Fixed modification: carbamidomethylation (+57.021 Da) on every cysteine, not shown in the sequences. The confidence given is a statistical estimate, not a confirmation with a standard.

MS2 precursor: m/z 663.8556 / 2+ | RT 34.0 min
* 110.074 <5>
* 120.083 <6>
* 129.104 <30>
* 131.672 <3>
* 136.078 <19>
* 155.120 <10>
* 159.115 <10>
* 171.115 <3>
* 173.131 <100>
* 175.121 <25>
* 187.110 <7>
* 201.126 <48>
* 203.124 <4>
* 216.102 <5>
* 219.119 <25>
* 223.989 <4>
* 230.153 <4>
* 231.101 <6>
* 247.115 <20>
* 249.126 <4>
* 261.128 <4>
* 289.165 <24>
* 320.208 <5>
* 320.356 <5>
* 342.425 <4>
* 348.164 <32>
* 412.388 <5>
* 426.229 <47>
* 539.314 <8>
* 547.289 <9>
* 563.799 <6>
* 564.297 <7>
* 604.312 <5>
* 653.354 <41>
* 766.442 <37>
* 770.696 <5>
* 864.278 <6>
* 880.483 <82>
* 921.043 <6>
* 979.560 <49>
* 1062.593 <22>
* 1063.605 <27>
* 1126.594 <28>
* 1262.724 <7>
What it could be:
1. TVM[Oxidation]VNLNIHNR | secure, 99%
PTMs: oxidation on M3
Molecular formula: C55H95N19O17S
Theoretical neutral mass: 1325.6874 Da
Explained intensity: 78%
Protein match: Interleukin-17A (IL17A, Q16552)
Organism: Homo sapiens
Measured neutral mass: 1325.697 Da
Residues the ladder does not order: T1-V2
Fragment assignments:
* 110.074 = imm(H)
* 173.131 = a2
* 175.121 = y1
* 201.126 = b2
* 219.119 = int. VM[Oxidation]-CO
* 247.115 = int. VM[Oxidation]
* 289.165 = y2
* 348.164 = b3
* 426.229 = y3
* 539.314 = y4
* 563.799 = y9++
* 564.297 = y9++ isotope
* 653.354 = y5
* 766.442 = y6
* 880.483 = y7
* 979.560 = y8
* 1062.593 = y9-CH4SO
* 1063.605 = y9-CH4SO isotope
* 1126.594 = y9

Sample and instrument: Sample from Homo sapiens. Digestion: trypsin. The fragments were produced by HCD.